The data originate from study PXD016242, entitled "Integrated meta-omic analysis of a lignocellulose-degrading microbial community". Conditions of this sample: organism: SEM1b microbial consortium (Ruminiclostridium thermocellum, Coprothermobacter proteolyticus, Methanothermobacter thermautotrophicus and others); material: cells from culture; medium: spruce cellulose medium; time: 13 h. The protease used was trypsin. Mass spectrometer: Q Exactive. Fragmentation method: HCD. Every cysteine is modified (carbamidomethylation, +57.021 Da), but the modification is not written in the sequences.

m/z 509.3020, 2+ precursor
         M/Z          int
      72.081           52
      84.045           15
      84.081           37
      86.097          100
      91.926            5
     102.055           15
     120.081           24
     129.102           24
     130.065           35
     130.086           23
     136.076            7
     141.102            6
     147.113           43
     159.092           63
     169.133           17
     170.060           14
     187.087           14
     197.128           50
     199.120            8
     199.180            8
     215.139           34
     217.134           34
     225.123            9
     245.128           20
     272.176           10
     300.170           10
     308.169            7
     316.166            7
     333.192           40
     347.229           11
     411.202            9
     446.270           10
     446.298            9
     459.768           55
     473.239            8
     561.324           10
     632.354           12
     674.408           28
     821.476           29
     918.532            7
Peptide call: VPFLDVSLK - 99%
Formula: C49H80N10O13; Theoretical neutral mass: 1016.5906 Da; Precursor mass error: -1.2 ppm
Marked peaks: y1 at 147.11, y3 at 347.23, y4 at 446.30, y5 at 561.32, y6 at 674.41, y7 at 821.48, y8 at 918.53, y8 2+ at 459.77, b2 at 197.13, y1-H2O at 129.10, y1-NH3 at 130.09, y4-NH3 2+ at 215.14, a2 at 169.13, internal PF-CO at 217.13, internal PF at 245.13, internal PFLD at 473.24, imm V at 72.08, imm K-NH3 at 84.08, imm L/I at 86.10, imm F at 120.08